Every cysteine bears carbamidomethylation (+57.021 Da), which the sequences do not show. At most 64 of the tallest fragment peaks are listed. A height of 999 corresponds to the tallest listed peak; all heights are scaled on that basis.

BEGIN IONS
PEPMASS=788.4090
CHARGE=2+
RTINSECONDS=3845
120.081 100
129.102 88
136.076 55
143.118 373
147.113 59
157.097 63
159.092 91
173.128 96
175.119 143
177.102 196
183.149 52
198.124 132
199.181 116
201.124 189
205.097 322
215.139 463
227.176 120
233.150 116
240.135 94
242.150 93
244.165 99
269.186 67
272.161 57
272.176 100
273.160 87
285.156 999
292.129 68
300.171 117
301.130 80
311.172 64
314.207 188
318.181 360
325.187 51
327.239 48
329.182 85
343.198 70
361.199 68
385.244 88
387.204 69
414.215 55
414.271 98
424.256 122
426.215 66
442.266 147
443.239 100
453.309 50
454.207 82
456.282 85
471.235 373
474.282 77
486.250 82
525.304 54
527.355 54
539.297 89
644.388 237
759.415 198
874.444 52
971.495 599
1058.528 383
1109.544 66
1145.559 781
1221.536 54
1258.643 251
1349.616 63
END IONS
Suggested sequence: GFLLSSPDDAVIWR (99%)
Calculated mass: 1574.8093 Da
Cleavages seen: 11 of 13
Source protein: Cytosolic Fe-S cluster assembly factor NUBP1 (NUBP1, P53384)
Position in protein: 132-145
Residues the ladder does not order: G1-F2, A10-V11
Annotated peaks:
| m/z | ion |
|---|---|
| 120.081 | imm. F |
| 159.092 | imm. W |
| 173.128 | internal LS-CO |
| 175.119 | y1 |
| 177.102 | a2 |
| 199.181 | internal LL-CO |
| 201.124 | internal LS |
| 205.097 | b2 |
| 227.176 | internal LL |
| 300.171 | b3-H2O |
| 314.207 | internal LLS |
| 318.181 | b3 |
| 361.199 | y2 |
| 474.282 | y3 |
| 486.250 | y8++ |
| 644.388 | y5 |
| 759.415 | y6 |
| 874.444 | y7 |
| 971.495 | y8 |
| 1058.528 | y9 |
| 1145.559 | y10 |
| 1258.643 | y11 |

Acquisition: The biological material was derived from Homo sapiens. Experimental condition: clinical group: histologically normal; time: adult; material: monocytes; extract: basic reversed-phase peptide fractionation; method: basic reversed-phase fractionation, LTQ Orbitrap Elite; fraction: 02. Frag. method: HCD.